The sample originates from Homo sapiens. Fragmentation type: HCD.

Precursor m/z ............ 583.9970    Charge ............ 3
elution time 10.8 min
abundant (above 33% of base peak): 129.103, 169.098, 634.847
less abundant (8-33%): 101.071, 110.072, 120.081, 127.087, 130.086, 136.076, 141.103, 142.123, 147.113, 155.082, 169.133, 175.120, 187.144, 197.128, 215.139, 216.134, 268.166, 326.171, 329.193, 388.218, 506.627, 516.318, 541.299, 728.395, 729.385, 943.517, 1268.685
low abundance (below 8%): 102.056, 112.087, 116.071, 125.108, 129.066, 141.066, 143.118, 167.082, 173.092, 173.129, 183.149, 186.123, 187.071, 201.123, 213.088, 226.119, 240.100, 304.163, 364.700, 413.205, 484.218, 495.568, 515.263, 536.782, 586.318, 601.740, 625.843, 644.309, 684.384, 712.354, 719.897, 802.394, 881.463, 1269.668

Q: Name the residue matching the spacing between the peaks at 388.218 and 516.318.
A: The peaks are 128.100 apart, matching lysine (K) with residue mass 128.095.

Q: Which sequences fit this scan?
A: LTPAVPVESKPDKPSGK (99%)

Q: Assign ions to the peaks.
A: imm(E) = 102.056 | y(1)-H2O = 129.103 | y(1)-NH3 = 130.086 | y(1) = 147.113 | y(2)-H2O = 186.123 | a(2) = 187.144 | b(2)-H2O = 197.128 | b(2) = 215.139 | internal-PAV = 268.166 | internal-PVE = 326.171 | y(7)++ = 364.700 | y(4) = 388.218 | internal-PVES = 413.205 | y(5) = 516.318 | y(10)++ = 536.782 | internal-PVESK = 541.299 | y(11)++ = 586.318 | y(12)-H2O++ = 625.843 | y(12)++ = 634.847 | y(13)++ = 684.384 | y(14)++ = 719.897 | y(7) = 728.395 | y(9) = 943.517 | y(12) = 1268.685

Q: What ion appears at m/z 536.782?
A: The peak at m/z 536.782 is assigned to y(10)++, which represents the last 10 residues (ESKPDKPSGK), charge 2+.

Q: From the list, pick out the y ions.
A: y1, y4, y5, y7, y9, y10, y11, y12, y13 and y14.

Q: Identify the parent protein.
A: Calpastatin (CAST, P20810), residues 134 to 150.

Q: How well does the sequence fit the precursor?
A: Theory gives m/z 583.9964; the error is then +1.1 ppm.